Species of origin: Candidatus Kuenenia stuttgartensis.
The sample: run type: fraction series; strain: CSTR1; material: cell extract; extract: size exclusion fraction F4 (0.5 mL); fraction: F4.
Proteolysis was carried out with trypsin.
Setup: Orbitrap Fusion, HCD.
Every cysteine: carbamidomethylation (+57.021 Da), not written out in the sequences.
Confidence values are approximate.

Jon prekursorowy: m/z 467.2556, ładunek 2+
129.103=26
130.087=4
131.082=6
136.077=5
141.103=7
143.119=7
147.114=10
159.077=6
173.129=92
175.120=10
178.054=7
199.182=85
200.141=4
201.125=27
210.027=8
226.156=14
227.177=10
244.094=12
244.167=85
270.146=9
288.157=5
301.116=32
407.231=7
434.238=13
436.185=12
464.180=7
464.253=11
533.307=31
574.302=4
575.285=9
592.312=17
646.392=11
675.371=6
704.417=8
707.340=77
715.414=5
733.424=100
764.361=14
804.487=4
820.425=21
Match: LIDQGYPK
Chance of being right: 0.99
Modified residues: none
Chemical formula: C43H68N10O13
Matched intensity: 52%
Backbone bonds with an ion: 7 of 7
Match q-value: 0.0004
Organism: Kuenenia stuttgartiensis
Observed mass: 932.497 Da
Order not fixed by the main ion series: none
Ions assigned:
199.182 → a2
244.167 → y2
707.340 → y6
301.116 → internal DQG
129.103 → y1-18
820.425 → y7
592.312 → y5
226.156 → y2-18
244.094 → internal DQ
464.253 → y4
227.177 → b2
147.114 → y1
575.285 → y5-17
407.231 → y3
464.180 → internal DQGY
136.077 → imm Y
130.087 → y1-17